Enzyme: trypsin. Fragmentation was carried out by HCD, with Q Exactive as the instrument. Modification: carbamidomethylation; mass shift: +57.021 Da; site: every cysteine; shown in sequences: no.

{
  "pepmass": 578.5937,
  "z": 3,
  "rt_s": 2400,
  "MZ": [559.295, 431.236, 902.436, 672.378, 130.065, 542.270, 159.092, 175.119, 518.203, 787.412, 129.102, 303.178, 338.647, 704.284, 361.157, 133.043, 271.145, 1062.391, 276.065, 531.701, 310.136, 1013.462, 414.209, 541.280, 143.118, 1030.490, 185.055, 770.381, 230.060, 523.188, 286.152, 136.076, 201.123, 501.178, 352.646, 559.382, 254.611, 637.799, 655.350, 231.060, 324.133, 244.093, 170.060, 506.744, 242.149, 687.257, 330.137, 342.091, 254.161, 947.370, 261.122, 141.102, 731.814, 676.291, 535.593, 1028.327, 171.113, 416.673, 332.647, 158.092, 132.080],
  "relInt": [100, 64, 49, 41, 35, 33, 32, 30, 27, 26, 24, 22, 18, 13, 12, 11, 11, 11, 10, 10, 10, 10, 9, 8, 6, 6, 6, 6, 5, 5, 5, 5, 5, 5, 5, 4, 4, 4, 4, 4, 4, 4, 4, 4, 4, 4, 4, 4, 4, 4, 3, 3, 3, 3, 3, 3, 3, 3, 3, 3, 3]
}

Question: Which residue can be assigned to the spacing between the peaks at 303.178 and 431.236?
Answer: That is a gap of 128.058, so it matches glutamine (Q) (residue mass 128.059).

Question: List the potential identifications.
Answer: CDK(gg)WQDDLQQQR
Confidence: 99%
Other candidates: none found

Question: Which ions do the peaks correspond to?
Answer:
175.119  y1+
303.178  y2+
431.236  y3+
559.295  y4+
672.378  y5+
787.412  y6+
902.436  y7+
1030.490  y8+
276.065  b2+
518.203  b3+
704.284  b4+
352.646  b4++
416.673  b5++
947.370  b6+
1062.391  b7+
531.701  b7++
158.092  y1-NH3+
286.152  y2-NH3+
414.209  y3-NH3+
542.270  y4-NH3+
655.350  y5-NH3+
770.381  y6-NH3+
1013.462  y8-NH3+
506.744  y8-H2O++
501.178  b3-NH3+
687.257  b4-NH3+
523.188  b7-NH3++
133.043  a1+
676.291  a4+
231.060  internal DD
242.149  internal LQ
244.093  internal QD
159.092  imm(W)

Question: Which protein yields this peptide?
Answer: Tripartite motif-containing 30C (Trim30c, D3YVI9), residues 158 to 169.